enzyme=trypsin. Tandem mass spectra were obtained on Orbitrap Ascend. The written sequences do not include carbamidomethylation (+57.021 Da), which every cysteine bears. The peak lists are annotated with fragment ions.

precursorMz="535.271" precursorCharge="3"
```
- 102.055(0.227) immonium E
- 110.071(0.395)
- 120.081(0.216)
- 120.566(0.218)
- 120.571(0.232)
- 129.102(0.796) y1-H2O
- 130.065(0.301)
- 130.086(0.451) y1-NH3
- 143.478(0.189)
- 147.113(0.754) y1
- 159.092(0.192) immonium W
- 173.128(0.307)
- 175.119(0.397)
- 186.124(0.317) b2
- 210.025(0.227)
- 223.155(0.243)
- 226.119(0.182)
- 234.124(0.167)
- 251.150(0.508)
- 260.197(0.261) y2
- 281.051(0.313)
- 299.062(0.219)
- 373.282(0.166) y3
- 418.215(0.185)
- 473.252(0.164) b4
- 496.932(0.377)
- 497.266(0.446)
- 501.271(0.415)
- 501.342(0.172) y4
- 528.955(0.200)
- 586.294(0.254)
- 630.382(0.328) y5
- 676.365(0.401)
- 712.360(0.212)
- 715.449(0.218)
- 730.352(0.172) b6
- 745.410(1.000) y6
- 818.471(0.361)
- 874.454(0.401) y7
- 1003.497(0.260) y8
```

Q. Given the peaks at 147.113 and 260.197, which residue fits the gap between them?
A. That is a gap of 113.084, so it matches leucine or isoleucine (L/I) (residue mass 113.084).

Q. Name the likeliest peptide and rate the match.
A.
* GKWTQEEDEQLLK (99%)

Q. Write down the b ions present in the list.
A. b2, b4 and b6.

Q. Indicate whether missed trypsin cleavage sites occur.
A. The count is 1, after K2.